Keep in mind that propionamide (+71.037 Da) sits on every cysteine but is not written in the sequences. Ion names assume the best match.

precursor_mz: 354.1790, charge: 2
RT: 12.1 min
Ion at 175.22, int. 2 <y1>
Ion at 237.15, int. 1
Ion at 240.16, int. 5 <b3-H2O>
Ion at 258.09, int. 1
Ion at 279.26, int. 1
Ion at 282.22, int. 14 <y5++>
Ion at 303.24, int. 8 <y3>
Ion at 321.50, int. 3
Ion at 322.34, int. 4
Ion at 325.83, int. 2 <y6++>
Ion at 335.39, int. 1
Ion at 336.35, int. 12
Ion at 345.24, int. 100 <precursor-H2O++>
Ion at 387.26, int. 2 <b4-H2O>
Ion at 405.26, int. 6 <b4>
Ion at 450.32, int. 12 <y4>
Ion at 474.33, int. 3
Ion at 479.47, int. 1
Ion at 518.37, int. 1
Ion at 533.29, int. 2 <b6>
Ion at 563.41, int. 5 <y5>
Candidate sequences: {"GSLM[Oxidation]GAR": 0.99}
Modified residues: oxidation on M4; Formula: C27H50N10O10S; Error: +0.3 ppm; Intensity explained: 84%; Organism: Clostridioides difficile; Observed mass: 706.343 Da

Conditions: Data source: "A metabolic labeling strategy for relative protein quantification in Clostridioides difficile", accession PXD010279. The sample comes from Clostridioides difficile 630. Conditions of this sample: strain: 630Δerm; material: cells; extract: cytosolic protein fraction; medium: brain heart infusion (BHI) complex medium; time: late exponential phase; internal standard: 15N-labelled cells grown on 15N-CDCM. The proteins had been digested by trypsin. Precursors were fragmented using CID; instrument: LTQ Orbitrap Velos. The fragment scans are low resolution (about ±0.5 m/z).